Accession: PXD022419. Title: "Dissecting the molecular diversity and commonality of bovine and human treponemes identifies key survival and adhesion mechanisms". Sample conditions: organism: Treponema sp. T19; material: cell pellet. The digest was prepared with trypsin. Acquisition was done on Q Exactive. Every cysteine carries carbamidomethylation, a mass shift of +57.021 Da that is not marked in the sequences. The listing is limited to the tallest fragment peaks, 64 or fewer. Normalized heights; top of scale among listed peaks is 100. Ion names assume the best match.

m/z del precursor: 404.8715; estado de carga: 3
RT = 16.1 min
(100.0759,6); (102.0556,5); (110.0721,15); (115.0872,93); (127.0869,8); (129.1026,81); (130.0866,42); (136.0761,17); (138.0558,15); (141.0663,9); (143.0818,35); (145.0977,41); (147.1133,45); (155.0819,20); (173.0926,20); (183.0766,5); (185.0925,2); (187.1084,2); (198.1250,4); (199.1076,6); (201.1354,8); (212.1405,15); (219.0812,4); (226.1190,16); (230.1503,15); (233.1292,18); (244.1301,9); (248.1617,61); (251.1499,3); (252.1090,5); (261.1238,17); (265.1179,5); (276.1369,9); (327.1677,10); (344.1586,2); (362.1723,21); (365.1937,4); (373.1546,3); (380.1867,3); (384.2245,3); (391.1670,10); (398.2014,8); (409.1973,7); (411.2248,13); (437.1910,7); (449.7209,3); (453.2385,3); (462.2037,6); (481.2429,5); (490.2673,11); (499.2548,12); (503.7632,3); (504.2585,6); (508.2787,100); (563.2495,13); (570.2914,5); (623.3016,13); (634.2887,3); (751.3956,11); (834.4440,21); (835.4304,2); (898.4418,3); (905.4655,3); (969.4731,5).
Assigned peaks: 147.1133 -> y_1 +K; 248.1617 -> y_2 +T; 411.2248 -> y_3 +Y; 508.2787 -> y_4 +P; 623.3016 -> y_5 +D; 751.3956 -> y_6 +K; 898.4418 -> y_7 +M[Oxidation]; 449.7209 -> y_7++; 969.4731 -> y_8 +A; 143.0818 -> b_2 +AA; 244.1301 -> b_3 +T; 462.2037 -> b_5 +AM[Oxidation]; 129.1026 -> y_1-H2O; 130.0866 -> y_1-NH3; 230.1503 -> y_2-H2O; 490.2673 -> y_4-H2O; 226.1190 -> b_3-H2O; 398.2014 -> b_5-CH4SO; 344.1586 -> b_7-H2O++; 115.0872 -> a_2; 145.0977 -> int. AT-CO; 155.0819 -> int. AT-H2O; 173.0926 -> int. AT; 219.0812 -> int. AM[Oxidation]; 233.1292 -> int. PY-CO; 261.1238 -> int. PY; 265.1179 -> int. YT; 276.1369 -> int. M[Oxidation]K; 362.1723 -> int. PYT; 391.1670 -> int. M[Oxidation]KD; 136.0761 -> immonium Y
Sequence: AATAM[Oxidation]KDPYTK
Assignment confidence: 0.99
Calculated mass: 1211.5856 Da
Mass error: +5.8 ppm
Matched intensity: 77%
Bond coverage: 9 of 10
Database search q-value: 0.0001
Protein: Treponemal membrane protein A (HMPREF9195_01440, A0AA87NPU8)